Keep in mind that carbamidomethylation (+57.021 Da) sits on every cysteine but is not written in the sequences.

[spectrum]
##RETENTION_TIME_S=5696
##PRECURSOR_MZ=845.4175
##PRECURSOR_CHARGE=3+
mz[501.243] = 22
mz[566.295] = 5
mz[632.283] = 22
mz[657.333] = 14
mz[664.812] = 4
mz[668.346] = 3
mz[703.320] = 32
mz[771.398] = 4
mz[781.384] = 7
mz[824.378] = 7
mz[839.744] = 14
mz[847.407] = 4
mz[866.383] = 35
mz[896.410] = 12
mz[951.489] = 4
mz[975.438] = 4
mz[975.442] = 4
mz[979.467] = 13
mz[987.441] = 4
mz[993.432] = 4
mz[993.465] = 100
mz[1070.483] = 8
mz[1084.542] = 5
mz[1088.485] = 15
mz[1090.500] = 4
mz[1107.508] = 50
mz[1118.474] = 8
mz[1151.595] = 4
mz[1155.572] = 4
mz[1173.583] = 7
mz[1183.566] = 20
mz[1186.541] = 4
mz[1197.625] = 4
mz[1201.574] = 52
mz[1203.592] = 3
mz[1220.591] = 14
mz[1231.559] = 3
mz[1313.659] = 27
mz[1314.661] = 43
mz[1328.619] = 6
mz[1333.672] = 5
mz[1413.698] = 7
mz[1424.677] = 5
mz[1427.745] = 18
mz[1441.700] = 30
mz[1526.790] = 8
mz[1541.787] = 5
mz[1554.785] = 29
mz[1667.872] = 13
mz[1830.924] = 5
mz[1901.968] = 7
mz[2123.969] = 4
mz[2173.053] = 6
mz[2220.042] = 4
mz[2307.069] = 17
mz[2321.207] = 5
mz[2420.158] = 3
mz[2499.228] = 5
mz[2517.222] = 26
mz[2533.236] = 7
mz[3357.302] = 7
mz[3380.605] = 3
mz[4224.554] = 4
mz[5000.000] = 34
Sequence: DDELTHLYTLILNPDNTYEVR
Confidence: almost certain, 99%
Elemental formula: C112H172N28O39
Error: -1.2 ppm
Matched intensity: 46%
Order not shown by the fragments: D1-L7, N16-T17, Y18-R21
Ions assigned:
m/z 566.295: y4
m/z 781.384: y6 +NT
m/z 896.410: y7 +D
m/z 993.465: y8 +P
m/z 1107.508: y9 +N
m/z 1220.591: y10 +L
m/z 1333.672: y11 +I
m/z 824.378: b7
m/z 987.441: b8 +Y
m/z 1088.485: b9 +T
m/z 1201.574: b10 +L
m/z 1314.661: b11 +I
m/z 1427.745: b12 +L
m/z 1541.787: b13 +N
m/z 771.398: b13^2
m/z 1070.483: b9-H2O
m/z 1183.566: b10-H2O
m/z 1173.583: a10
m/z 839.744: parent-NH3^3
Apparently also in the isolation window: LLSQDYNHLLDELLYAMPNDR, charge 3, m/z 845.08; its peaks: y4 501.243, y5 632.283, y6 703.320, y7 866.383, y8 979.467, b9 1084.542, b10 1197.625, b12 1441.700, b13 1554.785, b14 1667.872, b15 1830.924, b16 1901.968, y18 2220.042, y19 2307.069, y20 2420.158

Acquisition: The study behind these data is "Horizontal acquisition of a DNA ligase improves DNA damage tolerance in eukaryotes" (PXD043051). The sample material stems from Adineta vaga. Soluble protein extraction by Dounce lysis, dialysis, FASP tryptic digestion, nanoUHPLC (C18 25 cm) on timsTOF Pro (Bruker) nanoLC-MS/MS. Sample details: material: whole animal soluble protein extract. The protease used was trypsin. Acquisition instrument: timsTOF Pro.